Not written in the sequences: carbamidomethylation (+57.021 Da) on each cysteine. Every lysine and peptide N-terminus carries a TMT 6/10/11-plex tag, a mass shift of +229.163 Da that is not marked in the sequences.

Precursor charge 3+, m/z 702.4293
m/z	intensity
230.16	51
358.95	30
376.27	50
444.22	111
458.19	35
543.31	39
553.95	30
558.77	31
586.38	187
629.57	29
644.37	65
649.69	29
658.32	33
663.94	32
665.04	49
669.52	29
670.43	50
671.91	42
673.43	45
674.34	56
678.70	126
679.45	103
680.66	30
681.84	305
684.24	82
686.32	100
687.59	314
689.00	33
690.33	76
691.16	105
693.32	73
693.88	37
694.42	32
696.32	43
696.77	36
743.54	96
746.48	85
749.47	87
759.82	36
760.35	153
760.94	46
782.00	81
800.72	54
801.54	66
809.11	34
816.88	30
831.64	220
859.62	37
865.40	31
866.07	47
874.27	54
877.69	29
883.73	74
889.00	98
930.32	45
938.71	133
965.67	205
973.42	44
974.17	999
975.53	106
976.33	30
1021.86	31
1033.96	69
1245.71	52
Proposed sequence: VDVAEQQKYPLK
Confidence in the match: 0.99
Mods: only the fixed ones; Error: +7.6 ppm; Source protein: Quinone oxidoreductase 1 (qorA, P28304); Residues: 294-305; Measured neutral mass: 2104.266 Da
Interpreted peaks:
376.27 → y(1)
586.38 → y(3)
749.47 → y(4)
681.84 → y(7)^2
746.48 → y(8)^2
782.00 → y(9)^2
831.64 → y(10)^2
889.00 → y(11)^2
444.22 → b(2)
543.31 → b(3)
743.54 → b(5)
678.70 → b(8)^2
760.35 → b(9)^2
809.11 → b(10)^2
865.40 → b(11)^2

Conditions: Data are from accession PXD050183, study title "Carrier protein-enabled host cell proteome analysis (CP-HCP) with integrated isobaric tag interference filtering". The sample comes from Escherichia coli. DH5-alpha E. coli grown in LB, lysed, trypsin-digested, TMT-labelled and multiplexed with varying carrier proteome and BSA; analysed on Orbitrap Fusion by data-dependent MS2 or SPS-MS3 with real-time search. Experimental condition: strain: DH5-alpha; material: cell lysate digest; medium: LB broth. The peptides come from proteins digested with trypsin. Precursors were fragmented using CID; instrument: Orbitrap Fusion. Fragment m/z values are accurate only to about 0.5.